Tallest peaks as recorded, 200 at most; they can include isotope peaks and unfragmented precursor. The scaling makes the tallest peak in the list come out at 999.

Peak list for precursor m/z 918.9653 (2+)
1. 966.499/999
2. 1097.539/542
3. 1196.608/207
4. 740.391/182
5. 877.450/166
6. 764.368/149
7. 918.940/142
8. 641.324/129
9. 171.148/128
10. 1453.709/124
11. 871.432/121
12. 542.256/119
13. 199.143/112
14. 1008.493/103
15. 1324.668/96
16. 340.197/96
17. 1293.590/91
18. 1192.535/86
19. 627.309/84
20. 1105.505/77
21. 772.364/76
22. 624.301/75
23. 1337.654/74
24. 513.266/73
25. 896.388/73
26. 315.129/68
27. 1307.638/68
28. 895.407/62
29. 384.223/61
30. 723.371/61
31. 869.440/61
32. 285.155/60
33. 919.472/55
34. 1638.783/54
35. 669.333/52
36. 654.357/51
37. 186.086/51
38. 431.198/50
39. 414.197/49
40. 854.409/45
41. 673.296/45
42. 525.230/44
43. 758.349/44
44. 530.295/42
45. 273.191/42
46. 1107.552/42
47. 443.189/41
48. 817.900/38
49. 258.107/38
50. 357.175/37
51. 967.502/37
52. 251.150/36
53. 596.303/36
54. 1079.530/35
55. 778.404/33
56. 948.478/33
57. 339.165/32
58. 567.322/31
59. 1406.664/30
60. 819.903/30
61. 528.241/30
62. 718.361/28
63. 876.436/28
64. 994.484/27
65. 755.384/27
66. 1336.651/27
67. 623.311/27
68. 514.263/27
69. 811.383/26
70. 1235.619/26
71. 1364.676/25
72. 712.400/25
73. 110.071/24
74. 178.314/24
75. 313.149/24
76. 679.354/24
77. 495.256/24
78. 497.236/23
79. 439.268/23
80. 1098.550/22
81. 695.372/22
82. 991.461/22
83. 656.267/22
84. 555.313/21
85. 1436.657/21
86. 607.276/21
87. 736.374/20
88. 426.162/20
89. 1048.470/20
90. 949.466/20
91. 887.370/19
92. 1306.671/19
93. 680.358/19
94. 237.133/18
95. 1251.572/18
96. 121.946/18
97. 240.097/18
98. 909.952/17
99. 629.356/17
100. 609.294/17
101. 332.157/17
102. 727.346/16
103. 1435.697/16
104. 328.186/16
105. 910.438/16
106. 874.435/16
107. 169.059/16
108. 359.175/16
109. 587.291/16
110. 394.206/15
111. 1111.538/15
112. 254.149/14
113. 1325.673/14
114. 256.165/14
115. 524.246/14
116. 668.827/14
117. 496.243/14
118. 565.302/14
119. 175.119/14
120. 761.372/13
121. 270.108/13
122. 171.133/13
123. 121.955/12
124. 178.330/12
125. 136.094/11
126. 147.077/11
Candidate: VVGQEQVMPNTSQVHIA, confident
Share of listed intensity explained: 62%
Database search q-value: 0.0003
Order taken from the database: N10-T11
Peak identities: 110.071 H immonium; 171.148 a2+; 186.086 int(GQ); 199.143 b2+; 237.133 int(VH); 240.097 int(QE-H2O); 251.150 int(HI); 256.165 b3+; 258.107 int(QE); 285.155 int(VGQ); 313.149 int(PNT); 315.129 int(GQE); 339.165 int(EQV-H2O); 340.197 y3+; 357.175 int(EQV); 359.175 int(QVM); 384.223 b4+; 414.197 int(VGQE); 439.268 y4+; 443.189 int(GQEQ); 495.256 b5-H2O+; 496.243 b5-NH3+; 513.266 b5+; 528.241 int(PNTSQ); 567.322 y5+; 623.311 b6-H2O+; 624.301 b6-NH3+; 627.309 int(PNTSQV); 641.324 b6+; 654.357 y6+; 712.400 a7+; 723.371 b7-NH3+; 740.391 b7+; 811.383 y15-NH3++; 817.900 b15++; 819.903 y15++; 854.409 b8-NH3+; 869.440 y8+; 871.432 b8+; 874.435 b16++; 909.952 prec-H2O++; 949.466 y9-NH3+; 966.499 y9+; 967.502 y9+ iso1; 1079.530 y10-H2O+; 1097.539 y10+; 1098.550 y10+ iso1; 1196.608 y11+; 1307.638 y12-NH3+; 1324.668 y12+; 1325.673 y12+ iso1; 1435.697 y13-H2O+; 1453.709 y13+; 1638.783 y15+

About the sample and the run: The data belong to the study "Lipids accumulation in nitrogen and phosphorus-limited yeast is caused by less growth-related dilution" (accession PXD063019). The study's record names Yarrowia lipolytica and Rhodotorula toruloides. Sample conditions: strain: IFO0880; material: cells; method: label-free data-dependent acquisition, Orbitrap Fusion Lumos. Proteolysis: trypsin. Fragmentation mode: HCD.